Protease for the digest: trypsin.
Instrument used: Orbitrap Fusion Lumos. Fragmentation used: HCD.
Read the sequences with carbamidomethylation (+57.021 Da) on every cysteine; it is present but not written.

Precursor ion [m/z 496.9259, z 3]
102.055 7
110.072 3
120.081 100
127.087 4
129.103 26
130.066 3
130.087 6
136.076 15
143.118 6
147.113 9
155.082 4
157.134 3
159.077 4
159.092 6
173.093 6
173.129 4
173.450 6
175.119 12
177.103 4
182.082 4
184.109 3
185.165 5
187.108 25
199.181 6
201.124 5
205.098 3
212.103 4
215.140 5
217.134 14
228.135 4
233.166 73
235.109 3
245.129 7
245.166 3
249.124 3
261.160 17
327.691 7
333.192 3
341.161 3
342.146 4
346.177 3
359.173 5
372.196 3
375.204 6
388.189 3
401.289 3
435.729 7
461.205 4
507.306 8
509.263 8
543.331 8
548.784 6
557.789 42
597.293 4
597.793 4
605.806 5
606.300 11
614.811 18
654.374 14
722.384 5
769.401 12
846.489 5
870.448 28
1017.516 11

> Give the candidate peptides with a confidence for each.
FINPFTDFGFKR, almost certain, 99%

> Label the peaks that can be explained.
175.119,y1
507.306,y4
654.374,y5
327.691,y5(2+)
769.401,y6
870.448,y7
435.729,y7(2+)
1017.516,y8
509.263,y8(2+)
557.789,y9(2+)
372.196,y9(3+)
614.811,y10(2+)
261.160,b2
375.204,b3
217.134,y3-17(2+)
548.784,y9-18(2+)
605.806,y10-18(2+)
606.300,y10-17(2+)
233.166,a2
177.103,internal FG-28
184.109,internal NP-28
205.098,internal FG
212.103,internal NP
228.135,internal IN
245.129,internal PF
249.124,internal FT
333.192,internal GFK
346.177,internal PFT
359.173,internal NPF
461.205,internal PFTD
120.081,imm. F